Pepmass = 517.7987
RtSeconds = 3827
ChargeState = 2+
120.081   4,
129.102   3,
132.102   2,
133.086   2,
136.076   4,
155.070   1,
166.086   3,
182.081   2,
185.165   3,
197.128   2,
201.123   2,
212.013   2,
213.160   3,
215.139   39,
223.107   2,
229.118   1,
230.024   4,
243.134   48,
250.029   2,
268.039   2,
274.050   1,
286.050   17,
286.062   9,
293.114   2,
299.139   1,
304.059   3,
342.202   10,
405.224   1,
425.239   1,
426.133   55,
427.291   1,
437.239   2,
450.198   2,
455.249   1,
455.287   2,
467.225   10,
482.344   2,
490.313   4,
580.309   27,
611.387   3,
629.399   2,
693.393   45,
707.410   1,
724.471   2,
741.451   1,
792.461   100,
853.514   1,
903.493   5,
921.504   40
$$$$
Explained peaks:
* 182.08 = y1 +Y
* 467.23 = y3 +RE
* 580.31 = y4 +I
* 693.39 = y5 +L
* 792.46 = y6 +V
* 921.50 = y7 +E
* 243.13 = b2 +IE
* 342.20 = b3 +V
* 455.29 = b4 +L
* 724.47 = b6 +IR
* 853.51 = b7 +E
* 293.11 = y2-H2O
* 450.20 = y3-NH3
* 903.49 = y7-H2O
* 215.14 = a2
* 427.29 = a4
* 185.17 = int. VL-CO
* 201.12 = int. EV-CO
* 213.16 = int. VL
* 229.12 = int. EV
* 482.34 = int. VLIR
* 136.08 = Y immonium
Best match: IEVLIREY
Posterior probability: 99%
PTMs: none
Mass error: +2.0 ppm
Share of listed intensity explained: 73%
Protein: RNA-binding protein 25 (RBM25, P49756)
Protein's organism: Homo sapiens
Neutral mass: 1033.583 Da
Residues the ladder does not order: none

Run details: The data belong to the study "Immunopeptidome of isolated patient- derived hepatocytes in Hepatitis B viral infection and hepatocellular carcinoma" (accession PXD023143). The sample under study is from Homo sapiens. Sample details: extract: HLA-I bound peptides (immunoprecipitation). No digest: the peptides were measured without adding a protease. MS2 spectra: HCD, acquired on Orbitrap Fusion Lumos.